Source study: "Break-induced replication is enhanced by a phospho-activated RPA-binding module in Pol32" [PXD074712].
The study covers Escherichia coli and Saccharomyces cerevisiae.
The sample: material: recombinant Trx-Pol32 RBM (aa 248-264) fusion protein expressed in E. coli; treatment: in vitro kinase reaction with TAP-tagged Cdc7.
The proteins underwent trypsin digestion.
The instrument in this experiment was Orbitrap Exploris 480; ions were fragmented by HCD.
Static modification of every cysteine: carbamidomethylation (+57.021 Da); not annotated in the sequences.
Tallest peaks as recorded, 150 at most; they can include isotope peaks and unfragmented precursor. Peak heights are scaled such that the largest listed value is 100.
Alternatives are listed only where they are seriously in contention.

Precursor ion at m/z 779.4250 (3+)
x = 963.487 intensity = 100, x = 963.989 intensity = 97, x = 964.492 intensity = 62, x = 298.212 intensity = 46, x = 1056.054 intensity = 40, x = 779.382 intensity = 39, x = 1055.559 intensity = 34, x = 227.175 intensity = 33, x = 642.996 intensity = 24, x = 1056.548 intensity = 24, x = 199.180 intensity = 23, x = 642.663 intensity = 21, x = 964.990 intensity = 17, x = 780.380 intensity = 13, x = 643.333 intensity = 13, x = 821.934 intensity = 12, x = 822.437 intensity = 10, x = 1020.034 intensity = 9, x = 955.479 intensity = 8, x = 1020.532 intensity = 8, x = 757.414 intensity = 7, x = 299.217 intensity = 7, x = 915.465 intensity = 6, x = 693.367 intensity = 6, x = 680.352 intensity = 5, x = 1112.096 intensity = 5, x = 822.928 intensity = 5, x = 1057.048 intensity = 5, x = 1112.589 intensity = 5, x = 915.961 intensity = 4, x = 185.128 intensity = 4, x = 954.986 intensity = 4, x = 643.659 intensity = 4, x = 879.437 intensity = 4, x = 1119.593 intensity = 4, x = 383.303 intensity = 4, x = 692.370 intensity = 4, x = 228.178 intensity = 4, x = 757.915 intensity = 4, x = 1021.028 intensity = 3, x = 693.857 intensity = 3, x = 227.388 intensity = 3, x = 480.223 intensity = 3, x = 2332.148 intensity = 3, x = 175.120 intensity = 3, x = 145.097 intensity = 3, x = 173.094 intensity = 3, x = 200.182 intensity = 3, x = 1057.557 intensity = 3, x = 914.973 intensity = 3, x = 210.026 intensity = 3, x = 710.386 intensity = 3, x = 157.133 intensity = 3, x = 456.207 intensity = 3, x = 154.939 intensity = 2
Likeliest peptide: ILALPADEKPRPIDDEFQLR (confidence 99%)
Modified residues: none
Molecular formula: C105H170N28O32
Theoretical neutral mass: 2335.2536 Da
Bonds covered: 11 of 19
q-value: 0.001
From protein: Bifunctional uridylyltransferase/uridylyl-removing enzyme (glnD, Q8X8Y6)
Location: 338-357
Taxon: Escherichia coli
Precursor neutral mass: 2335.253 Da
Fragment ions:
ion	m/z
y16++	963.487
y16++ isotope	963.989
y16++ 2nd isotope	964.492
b3+	298.212
y18++ isotope	1056.054
y18++	1055.559
b2+	227.175
y18++ 2nd isotope	1056.548
a2+	199.180
y16++ 3rd isotope	964.990
y13++	821.934
y13++ isotope	822.437
y17++	1020.034
y17++ isotope	1020.532
y12++	757.414
b3+ isotope	299.217
y11++	693.367
y19++	1112.096
y18++ 3rd isotope	1057.048
y19++ isotope	1112.589
int(LA)	185.128
y16-NH3++	954.986
y14++	879.437
y5+	692.370
b2+ isotope	228.178
y12++ isotope	757.915
y17++ 2nd isotope	1021.028
y1+	175.120
a2+ isotope	200.182
y15++	914.973
int(LA-CO)	157.133